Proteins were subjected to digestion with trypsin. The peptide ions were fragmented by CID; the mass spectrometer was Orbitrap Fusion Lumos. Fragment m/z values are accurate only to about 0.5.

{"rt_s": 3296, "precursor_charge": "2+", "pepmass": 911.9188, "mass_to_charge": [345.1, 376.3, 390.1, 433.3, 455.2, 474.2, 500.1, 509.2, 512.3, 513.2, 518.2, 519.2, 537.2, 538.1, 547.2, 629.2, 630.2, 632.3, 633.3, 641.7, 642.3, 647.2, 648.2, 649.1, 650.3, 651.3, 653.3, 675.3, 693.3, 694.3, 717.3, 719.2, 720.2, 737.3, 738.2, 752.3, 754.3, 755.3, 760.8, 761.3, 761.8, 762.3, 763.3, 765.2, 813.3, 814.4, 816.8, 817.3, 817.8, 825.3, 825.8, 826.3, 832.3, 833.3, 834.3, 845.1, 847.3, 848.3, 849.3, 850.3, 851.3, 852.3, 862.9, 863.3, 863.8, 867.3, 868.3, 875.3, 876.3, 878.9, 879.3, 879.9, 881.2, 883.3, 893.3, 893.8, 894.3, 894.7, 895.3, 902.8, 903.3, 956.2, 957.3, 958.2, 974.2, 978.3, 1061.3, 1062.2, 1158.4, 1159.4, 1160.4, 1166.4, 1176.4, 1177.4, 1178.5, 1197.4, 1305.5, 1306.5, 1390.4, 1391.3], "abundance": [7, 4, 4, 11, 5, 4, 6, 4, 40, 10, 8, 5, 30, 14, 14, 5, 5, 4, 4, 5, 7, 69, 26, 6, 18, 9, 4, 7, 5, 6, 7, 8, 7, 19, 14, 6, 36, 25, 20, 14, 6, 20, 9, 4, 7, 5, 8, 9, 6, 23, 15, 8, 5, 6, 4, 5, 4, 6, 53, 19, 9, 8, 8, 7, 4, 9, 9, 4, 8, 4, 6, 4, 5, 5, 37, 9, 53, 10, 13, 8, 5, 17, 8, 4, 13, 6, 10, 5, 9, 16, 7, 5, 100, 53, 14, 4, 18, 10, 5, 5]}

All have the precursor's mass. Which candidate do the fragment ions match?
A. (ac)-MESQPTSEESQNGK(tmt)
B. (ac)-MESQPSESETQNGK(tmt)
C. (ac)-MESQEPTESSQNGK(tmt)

It's C: (ac)-MESQEPTESSQNGK(tmt). Count the b and y ions that match: 14 for A, 12 for B and 20 for C.

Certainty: 0.99
Annotated peaks:
y1 376.3
b3 390.1
y2 433.3
b4-H2O 500.1
b4 518.2
y3 547.2
b5-H2O 629.2
b5-NH3 630.2
b5 647.2
b5 isotope 648.2
y10++ 653.3
y4 675.3
y11++ 717.3
y12++ 760.8
y5 762.3
y5 isotope 763.3
y13++ 825.3
y6-NH3 832.3
y6 849.3
y6 isotope 850.3
precursor-H2O++ 902.8
b8-H2O 956.2
b8 974.2
y7 978.3
b9 1061.3
b9 isotope 1062.2
y9-NH3 1159.4
y9-NH3 isotope 1160.4
y9 1176.4
y9 isotope 1177.4
y10 1305.5
y10 isotope 1306.5
b12 1390.4
b12 isotope 1391.3